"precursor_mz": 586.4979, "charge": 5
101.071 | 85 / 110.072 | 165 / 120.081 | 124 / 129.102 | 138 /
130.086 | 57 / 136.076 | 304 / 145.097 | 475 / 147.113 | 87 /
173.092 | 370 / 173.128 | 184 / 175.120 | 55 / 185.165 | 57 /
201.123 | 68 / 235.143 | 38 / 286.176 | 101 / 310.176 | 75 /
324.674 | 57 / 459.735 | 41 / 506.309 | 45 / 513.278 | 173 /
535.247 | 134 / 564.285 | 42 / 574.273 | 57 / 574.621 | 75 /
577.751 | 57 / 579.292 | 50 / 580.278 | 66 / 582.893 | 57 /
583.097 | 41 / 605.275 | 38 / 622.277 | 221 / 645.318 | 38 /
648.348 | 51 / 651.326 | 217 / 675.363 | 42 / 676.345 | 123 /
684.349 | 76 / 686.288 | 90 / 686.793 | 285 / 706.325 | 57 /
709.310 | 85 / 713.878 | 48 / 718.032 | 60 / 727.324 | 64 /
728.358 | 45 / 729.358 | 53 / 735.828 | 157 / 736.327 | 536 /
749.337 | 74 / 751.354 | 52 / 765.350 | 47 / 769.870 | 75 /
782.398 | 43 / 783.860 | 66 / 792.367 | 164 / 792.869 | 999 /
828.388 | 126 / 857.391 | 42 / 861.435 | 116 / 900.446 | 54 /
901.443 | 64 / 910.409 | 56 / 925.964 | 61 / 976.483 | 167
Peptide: VREQYTTVTEGTHIERPENQHIYK
Certainty: very likely, 90%
Chemical formula: C127H198N38O42 | Calculated monoisotopic mass: 2927.4526 Da | Intensity explained: 30% | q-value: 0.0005 | From protein: Gamma-sarcoglycan (Sgcg, P82348) | Location: 2-25 | Protein's organism: Mus musculus | Neutral mass: 2927.453 Da
Annotated peaks: y1 147.113, y2 310.176, y11^2 713.878, y12^2 782.398, y14^2 861.435, y14^3 574.621, y15^2 925.964, y16^2 976.483, y16^3 651.326, y17^3 684.349, y18^3 718.032, b4 513.278, b5 676.345, y1-H2O 129.102, y1-NH3 130.086, b2-NH3^2 120.081, a5 648.348, parent-H2O^5 582.893, parent-NH3^5 583.097, imm Q 101.071, imm H 110.072, imm Y 136.076

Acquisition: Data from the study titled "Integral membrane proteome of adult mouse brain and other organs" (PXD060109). Sample from Mus musculus. Conditions of this sample: genotype: wild type; material: heart; extract: integral membrane fraction (carbonate-extracted); time: adult. Protease used: trypsin.